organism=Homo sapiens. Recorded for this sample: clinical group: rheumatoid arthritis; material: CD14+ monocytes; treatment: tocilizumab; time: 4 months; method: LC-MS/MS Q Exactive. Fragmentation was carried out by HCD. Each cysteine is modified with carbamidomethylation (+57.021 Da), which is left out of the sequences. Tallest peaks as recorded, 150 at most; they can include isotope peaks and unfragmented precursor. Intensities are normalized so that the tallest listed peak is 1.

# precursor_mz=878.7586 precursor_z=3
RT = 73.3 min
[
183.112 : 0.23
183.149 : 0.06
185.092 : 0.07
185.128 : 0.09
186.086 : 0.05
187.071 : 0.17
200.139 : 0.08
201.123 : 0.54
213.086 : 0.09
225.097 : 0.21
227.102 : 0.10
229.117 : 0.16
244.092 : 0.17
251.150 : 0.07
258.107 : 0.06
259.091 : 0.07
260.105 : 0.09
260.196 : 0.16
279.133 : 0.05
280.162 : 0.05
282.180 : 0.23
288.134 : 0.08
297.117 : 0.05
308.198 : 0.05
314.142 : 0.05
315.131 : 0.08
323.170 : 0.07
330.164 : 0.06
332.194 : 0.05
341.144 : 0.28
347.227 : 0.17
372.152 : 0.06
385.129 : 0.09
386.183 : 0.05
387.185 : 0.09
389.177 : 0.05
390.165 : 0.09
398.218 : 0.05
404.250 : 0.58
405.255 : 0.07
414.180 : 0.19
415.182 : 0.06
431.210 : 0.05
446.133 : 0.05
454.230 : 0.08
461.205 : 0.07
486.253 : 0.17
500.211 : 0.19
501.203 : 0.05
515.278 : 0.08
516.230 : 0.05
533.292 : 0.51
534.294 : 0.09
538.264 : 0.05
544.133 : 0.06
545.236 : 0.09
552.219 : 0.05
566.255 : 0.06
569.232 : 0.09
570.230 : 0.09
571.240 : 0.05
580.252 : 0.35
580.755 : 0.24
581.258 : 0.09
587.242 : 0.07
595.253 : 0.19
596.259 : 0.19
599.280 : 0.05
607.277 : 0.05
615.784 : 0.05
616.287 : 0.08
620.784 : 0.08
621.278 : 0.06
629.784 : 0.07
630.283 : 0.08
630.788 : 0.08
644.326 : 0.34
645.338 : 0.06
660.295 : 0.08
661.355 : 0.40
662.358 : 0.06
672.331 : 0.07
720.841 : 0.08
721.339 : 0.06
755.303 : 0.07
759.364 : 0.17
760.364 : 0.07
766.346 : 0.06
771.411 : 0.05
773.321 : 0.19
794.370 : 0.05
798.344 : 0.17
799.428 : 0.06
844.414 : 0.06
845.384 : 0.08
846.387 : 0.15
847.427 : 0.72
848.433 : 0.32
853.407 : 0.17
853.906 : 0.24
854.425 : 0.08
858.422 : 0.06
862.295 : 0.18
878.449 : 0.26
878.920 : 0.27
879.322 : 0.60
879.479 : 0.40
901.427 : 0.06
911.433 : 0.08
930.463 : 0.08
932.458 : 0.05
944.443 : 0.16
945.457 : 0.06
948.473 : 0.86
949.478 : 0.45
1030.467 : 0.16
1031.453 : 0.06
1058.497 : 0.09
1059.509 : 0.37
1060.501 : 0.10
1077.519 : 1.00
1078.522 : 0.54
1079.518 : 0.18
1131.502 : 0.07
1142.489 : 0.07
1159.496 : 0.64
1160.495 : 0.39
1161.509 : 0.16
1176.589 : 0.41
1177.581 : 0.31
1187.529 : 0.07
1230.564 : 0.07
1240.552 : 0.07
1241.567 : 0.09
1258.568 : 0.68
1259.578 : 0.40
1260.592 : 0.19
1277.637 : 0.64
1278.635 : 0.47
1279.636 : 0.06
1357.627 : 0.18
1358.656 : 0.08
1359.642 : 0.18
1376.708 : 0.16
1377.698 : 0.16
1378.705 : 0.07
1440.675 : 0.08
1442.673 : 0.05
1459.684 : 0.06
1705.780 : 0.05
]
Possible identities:
* ADQGQSWKEEVVTVETWQEGSLK	99%
Formula: C115H176N30O41
Precursor error: -2.6 ppm
Explained intensity: 64%
Bond coverage: 20 of 22
Organism: Homo sapiens
Measured neutral mass: 2633.254 Da
Residues whose order the peaks leave open: A1-D2, L22-K23
Fragment matches:
m/z 260.196: y2
m/z 347.227: y3
m/z 404.250: y4
m/z 533.292: y5
m/z 661.355: y6
m/z 847.427: y7
m/z 948.473: y8
m/z 1077.519: y9
m/z 1176.589: y10
m/z 1277.637: y11
m/z 1376.708: y12
m/z 187.071: b2
m/z 315.131: b3
m/z 372.152: b4
m/z 500.211: b5
m/z 587.242: b6
m/z 773.321: b7
m/z 901.427: b8
m/z 1030.467: b9
m/z 1159.496: b10
m/z 580.252: b10(2+)
m/z 1258.568: b11
m/z 629.784: b11(2+)
m/z 1357.627: b12
m/z 515.278: y5-H2O
m/z 644.326: y6-NH3
m/z 930.463: y8-H2O
m/z 1059.509: y9-H2O
m/z 858.422: y15-H2O(2+)
m/z 297.117: b3-H2O
m/z 569.232: b6-H2O
m/z 755.303: b7-H2O
m/z 1142.489: b10-NH3
m/z 571.240: b10-H2O(2+)
m/z 1240.552: b11-H2O
m/z 620.784: b11-H2O(2+)
m/z 621.278: b11-NH3(2+)
m/z 1440.675: b13-H2O
m/z 720.841: b13-H2O(2+)
m/z 1131.502: a10
m/z 183.112: int. VT-H2O
m/z 186.086: int. QG
m/z 201.123: int. VT
m/z 229.117: int. EV
m/z 244.092: int. DQ
m/z 258.107: int. QE
m/z 259.091: int. EE
m/z 288.134: int. TW
m/z 330.164: int. TVE
m/z 387.185: int. KEE
m/z 431.210: int. TVET
m/z 486.253: int. KEEV
m/z 545.236: int. ETWQ
m/z 405.255: y4 iso1
m/z 534.294: y5 iso1
m/z 580.755: b10(2+) iso1
m/z 581.258: b10(2+) iso2
m/z 630.283: b11(2+) iso1
m/z 630.788: b11(2+) iso2
m/z 662.358: y6 iso1
m/z 721.339: b13-H2O(2+) iso1
m/z 848.433: y7 iso1
m/z 949.478: y8 iso1
m/z 1078.522: y9 iso1
m/z 1079.518: y9 iso2
m/z 1160.495: b10 iso1
m/z 1259.578: b11 iso1
m/z 1260.592: b11 iso2
m/z 1278.635: y11 iso1
m/z 1279.636: y11 iso2